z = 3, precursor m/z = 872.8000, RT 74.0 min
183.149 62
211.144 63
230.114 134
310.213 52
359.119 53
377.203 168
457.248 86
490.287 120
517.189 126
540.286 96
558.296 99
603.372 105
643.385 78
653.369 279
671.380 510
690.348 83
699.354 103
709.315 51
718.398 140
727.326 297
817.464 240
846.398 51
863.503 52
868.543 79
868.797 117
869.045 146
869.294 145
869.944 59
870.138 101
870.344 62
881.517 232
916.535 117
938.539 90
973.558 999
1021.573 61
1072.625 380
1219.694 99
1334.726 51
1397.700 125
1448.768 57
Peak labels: 377.20 -> y3 +TEK, 490.29 -> y4 +L, 603.37 -> y5 +I, 718.40 -> y6 +D, 817.46 -> y7 +V, 916.54 -> y8 +V, 973.56 -> y9 +G, 1072.63 -> y10 +V, 1219.69 -> y11 +F, 1334.73 -> y12 +D, 1448.77 -> y13 +N, 211.14 -> b2 +PL, 310.21 -> b3 +V, 457.25 -> b4 +M[Oxidation], 558.30 -> b5 +T, 671.38 -> b6 +L, 881.52 -> b8 +PI, 938.54 -> b9 +G, 1397.70 -> b13, 540.29 -> b5-18, 653.37 -> b6-18, 863.50 -> b8-18, 1021.57 -> b10-18, 183.15 -> a2, 643.39 -> a6, 359.12 -> internal-END
Hits:
  PLVM[Oxidation]TLPIGTENDFVGVVDILTEK (prob. 0.99)
PTMs: oxidation on M4 | Calculated monoisotopic mass: 2615.3768 Da | From protein: Elongation factor G 1 (fusA, P28371) | Protein positions: 157-180 | Species: Synechocystis sp. | Stretches of unproven order: P1-L2, P7-I8, T10-E11, T22-K24

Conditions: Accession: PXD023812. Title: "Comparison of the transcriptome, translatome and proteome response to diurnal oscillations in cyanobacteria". Source organism: Synechocystis sp. PCC 6803 substr. GT-I. The study asks why oscillating transcription under day-night cycles does not translate into oscillating protein levels in cyanobacteria. Synechocystis sp. PCC 6803 was grown in a turbidostat photobioreactor under an artificial sinusoidal day-night light regime and sampled at five diurnal time points in duplicate. The runs are the shotgun proteomics layer of a transcriptome, translatome and proteome comparison. The sample: strain: PCC 6803 substrain GT-I; material: cells; medium: BG-11; setting: turbidostat photobioreactor, artificial day-night light regime, 7% CO2. Protease: trypsin. Fragmentation was carried out by HCD, with Q Exactive HF as the instrument.